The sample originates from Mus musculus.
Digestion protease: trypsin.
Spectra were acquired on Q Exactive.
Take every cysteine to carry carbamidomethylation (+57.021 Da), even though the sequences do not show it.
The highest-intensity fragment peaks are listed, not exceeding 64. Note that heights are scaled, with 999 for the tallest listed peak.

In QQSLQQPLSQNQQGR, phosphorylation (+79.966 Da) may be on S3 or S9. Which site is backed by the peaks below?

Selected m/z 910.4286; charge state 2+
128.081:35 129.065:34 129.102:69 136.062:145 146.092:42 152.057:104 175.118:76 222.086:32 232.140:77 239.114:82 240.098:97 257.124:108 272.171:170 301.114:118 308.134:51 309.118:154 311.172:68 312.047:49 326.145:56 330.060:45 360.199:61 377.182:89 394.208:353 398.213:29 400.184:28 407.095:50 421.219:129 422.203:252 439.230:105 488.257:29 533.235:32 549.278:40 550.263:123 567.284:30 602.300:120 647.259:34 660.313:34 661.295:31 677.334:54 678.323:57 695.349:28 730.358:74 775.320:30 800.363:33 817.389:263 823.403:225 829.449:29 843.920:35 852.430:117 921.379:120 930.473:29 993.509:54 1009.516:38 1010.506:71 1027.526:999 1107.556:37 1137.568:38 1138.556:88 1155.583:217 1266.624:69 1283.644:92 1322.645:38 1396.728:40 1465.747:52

The peptide is QQS[Phospho]LQQPLSQNQQGR; the site is S3. On the basis of y7 at 817.389, y9 at 1027.526 and y10 at 1155.583, the site that fits is S3, not S9.

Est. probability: 99%
Annotation:
y1: 175.118
y2: 232.140
y3: 360.199
y4: 488.257
y5: 602.300
y6: 730.358
y7: 817.389
y8: 930.473
y9: 1027.526
y10: 1155.583
y11: 1283.644
y12: 1396.728
b2: 257.124
y7-NH3: 800.363
y9-H2O: 1009.516
y9-NH3: 1010.506
y10-H2O: 1137.568
y10-NH3: 1138.556
y11-NH3: 1266.624
y13-H3PO4: 1465.747
b2-H2O: 239.114
b2-NH3: 240.098
b3-H3PO4: 326.145
b3-NH3: 407.095
b4-H3PO4: 439.230
b5-H3PO4: 567.284
b5-H2O: 647.259
b6-H3PO4: 695.349